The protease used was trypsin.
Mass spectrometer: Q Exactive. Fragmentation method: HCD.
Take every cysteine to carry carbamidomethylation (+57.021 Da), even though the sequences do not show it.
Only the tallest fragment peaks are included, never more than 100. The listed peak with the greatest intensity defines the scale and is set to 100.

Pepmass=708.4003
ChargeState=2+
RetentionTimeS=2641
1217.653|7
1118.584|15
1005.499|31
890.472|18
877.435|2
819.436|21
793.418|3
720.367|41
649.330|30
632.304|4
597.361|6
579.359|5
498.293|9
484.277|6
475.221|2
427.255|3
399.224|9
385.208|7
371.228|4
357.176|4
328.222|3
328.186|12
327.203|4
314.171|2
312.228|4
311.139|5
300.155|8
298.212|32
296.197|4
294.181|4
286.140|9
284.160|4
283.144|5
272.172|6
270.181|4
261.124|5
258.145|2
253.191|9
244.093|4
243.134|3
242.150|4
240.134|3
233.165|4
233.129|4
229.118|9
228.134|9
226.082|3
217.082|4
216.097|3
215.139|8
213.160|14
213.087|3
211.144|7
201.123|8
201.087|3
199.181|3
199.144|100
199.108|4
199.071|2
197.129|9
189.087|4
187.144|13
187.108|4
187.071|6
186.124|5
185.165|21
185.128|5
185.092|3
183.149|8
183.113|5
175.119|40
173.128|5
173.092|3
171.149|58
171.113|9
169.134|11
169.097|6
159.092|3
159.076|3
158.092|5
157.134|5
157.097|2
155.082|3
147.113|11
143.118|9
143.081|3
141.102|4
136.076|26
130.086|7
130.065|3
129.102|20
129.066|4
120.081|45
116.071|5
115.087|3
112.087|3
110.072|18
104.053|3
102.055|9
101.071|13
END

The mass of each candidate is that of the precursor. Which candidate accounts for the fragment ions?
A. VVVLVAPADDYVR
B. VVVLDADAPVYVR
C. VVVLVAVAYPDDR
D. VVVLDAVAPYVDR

VVVLDAVAPYVDR, listed as D. Matches (b and y ions) = 6 for A, 9 for B, 6 for C and 11 for D.

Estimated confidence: 0.99
Fragment matches:
y1 175.119
y5 649.330
y6 720.367
y7 819.436
y8 890.472
y9 1005.499
y10 1118.584
y11 1217.653
b2 199.144
b3 298.212
b6 597.361
y1-17 158.092
y5-17 632.304
a2 171.149
internal AP-28 141.102
internal AV-28 143.118
internal DA-28 159.076
internal AP 169.097
internal AV 171.113
internal VL-28 185.165
internal DA 187.071
internal LD-28 201.123
internal VL 213.160
internal LD 229.118
internal PY-28 233.129
internal AVA 242.150
internal PY 261.124
internal DAV 286.140
internal LDA 300.155
internal VVL 312.228
internal VLD 328.186
internal DAVA 357.176
internal VLDA 399.224
internal VVLD 427.255
internal PYVD 475.221
immonium R-17 112.087
immonium Y 136.076